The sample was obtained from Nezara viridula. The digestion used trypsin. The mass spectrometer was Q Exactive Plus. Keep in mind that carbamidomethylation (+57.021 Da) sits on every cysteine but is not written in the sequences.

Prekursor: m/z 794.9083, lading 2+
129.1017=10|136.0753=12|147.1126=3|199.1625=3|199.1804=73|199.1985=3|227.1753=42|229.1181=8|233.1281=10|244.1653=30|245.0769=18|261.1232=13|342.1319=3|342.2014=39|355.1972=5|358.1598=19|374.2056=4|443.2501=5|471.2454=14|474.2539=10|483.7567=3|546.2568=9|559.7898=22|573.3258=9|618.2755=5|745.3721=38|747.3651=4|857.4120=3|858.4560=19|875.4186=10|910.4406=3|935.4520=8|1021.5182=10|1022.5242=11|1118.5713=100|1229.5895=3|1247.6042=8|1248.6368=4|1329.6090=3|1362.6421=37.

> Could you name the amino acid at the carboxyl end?
It is lysine (K).

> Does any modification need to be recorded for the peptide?
Negative.

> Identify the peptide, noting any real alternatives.
#1 ILDEPYLGDVTEPK (99%)

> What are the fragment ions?
y10 at 1118.5713; a2 at 199.1804; b2 at 227.1753; b3 at 342.2014; y7 at 745.3721; y12 at 1362.6421; y2 at 244.1653; y10++ at 559.7898; internal LDE at 358.1598; y8 at 858.4560; internal DE at 245.0769; b4 at 471.2454; internal PY at 261.1232; imm Y at 136.0753; y9 M+1 at 1022.5242; y9 at 1021.5182; y4 at 474.2539; internal PY-CO at 233.1281; y1-H2O at 129.1017; y5 at 573.3258; internal PYLGD at 546.2568; y11 at 1247.6042; internal LD at 229.1181; a4 at 443.2501; y3-H2O at 355.1972; internal PYL at 374.2056; internal DEP at 342.1319; y1 at 147.1126

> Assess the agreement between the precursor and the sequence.
The m/z should be 794.9089 in theory, so the error is -0.7 ppm.

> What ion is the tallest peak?
The peak at m/z 1118.5713 is assigned to y10, which represents the last 10 residues (PYLGDVTEPK), charge 1+.